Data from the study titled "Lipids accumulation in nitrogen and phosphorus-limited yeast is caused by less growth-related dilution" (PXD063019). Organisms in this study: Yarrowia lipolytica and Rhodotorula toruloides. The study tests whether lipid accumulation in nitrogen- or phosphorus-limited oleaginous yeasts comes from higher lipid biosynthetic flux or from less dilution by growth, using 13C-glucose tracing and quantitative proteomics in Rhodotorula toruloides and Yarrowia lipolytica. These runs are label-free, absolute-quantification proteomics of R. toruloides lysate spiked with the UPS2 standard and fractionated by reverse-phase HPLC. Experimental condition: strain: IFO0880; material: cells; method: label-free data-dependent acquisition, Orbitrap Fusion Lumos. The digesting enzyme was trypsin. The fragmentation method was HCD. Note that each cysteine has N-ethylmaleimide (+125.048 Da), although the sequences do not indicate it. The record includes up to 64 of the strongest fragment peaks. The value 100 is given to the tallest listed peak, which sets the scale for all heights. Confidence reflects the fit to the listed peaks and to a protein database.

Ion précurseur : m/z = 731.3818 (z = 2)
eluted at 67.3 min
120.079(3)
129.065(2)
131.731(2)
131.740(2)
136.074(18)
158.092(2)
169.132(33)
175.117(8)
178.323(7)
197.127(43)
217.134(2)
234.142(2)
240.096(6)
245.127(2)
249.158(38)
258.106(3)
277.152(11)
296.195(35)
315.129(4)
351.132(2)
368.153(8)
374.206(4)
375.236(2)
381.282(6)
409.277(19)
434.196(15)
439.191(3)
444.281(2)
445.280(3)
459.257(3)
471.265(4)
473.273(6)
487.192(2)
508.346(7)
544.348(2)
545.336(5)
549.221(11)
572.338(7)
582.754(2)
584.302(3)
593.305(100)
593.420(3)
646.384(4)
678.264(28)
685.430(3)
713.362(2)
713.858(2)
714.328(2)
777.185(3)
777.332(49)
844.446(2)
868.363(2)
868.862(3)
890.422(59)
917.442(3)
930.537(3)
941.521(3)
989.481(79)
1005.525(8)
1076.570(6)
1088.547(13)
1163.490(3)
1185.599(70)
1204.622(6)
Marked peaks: immonium Y = 136.074 | y1-NH3 = 158.092 | internal PV-CO = 169.132 | y1 = 175.117 | internal PV = 197.127 | a2 = 249.158 | b2 = 277.152 | internal PVV = 296.195 | b3 = 374.206 | internal LPVV = 409.277 | y4 = 434.196 | a4 = 445.280 | b4 = 473.273 | internal PVVIV = 508.346 | a5 = 544.348 | y5 = 549.221 | b5 = 572.338 | y11-H2O++ = 584.302 | y11++ = 593.305 | y6 = 678.264 | b6 = 685.430 | y7 = 777.332 | y8 = 890.422 | y9 = 989.481 | y10 = 1088.547 | y11 = 1185.599
Candidates:
- YLPVVIVEDGSDR (confidence 99%)
Error: -1.4 ppm
Matched intensity: 84%
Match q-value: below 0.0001
Order taken from the database: Y1-L2, G10-D12